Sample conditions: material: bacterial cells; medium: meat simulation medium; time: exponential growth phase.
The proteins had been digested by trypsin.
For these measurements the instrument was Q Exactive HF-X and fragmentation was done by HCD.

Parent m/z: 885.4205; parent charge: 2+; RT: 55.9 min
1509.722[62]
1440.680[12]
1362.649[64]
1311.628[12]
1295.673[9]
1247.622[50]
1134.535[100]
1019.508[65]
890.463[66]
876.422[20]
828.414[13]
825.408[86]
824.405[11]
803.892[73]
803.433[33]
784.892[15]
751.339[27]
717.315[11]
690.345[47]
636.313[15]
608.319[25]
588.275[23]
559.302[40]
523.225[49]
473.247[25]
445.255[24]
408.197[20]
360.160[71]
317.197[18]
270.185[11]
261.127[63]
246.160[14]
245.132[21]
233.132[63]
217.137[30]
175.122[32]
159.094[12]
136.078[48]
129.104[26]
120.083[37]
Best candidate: YPFDLDESLMNQAAR
Certainty: highly likely, 90%
Runners-up: none found
Precursor mass error: +9.8 ppm; Share of listed intensity explained: 86%; Protein: tRNA pseudouridine synthase A (truA, A0A2X0RTB3); Protein positions: 132-146; Measured neutral mass: 1768.826 Da; Residues whose order the peaks leave open: none
Matched peaks: [(1134.535, "y10+"), (803.892, "y14++"), (360.160, "internal PFD"), (890.463, "y8+"), (1019.508, "y9+"), (1362.649, "y12+"), (261.127, "b2+"), (233.132, "a2+"), (1509.722, "y13+"), (1247.622, "y11+"), (523.225, "b4+"), (136.078, "Y immonium"), (690.345, "y6+"), (559.302, "y5+"), (120.083, "F immonium"), (803.433, "y7+"), (175.122, "y1+"), (217.137, "internal PF-CO"), (751.339, "b6+"), (473.247, "internal PFDL"), (608.319, "a5+"), (445.255, "y4+"), (588.275, "internal PFDLD"), (245.132, "internal PF"), (408.197, "b3+"), (876.422, "p-H2O++"), (317.197, "y3+"), (636.313, "b5+"), (246.160, "y2+"), (717.315, "internal PFDLDE")]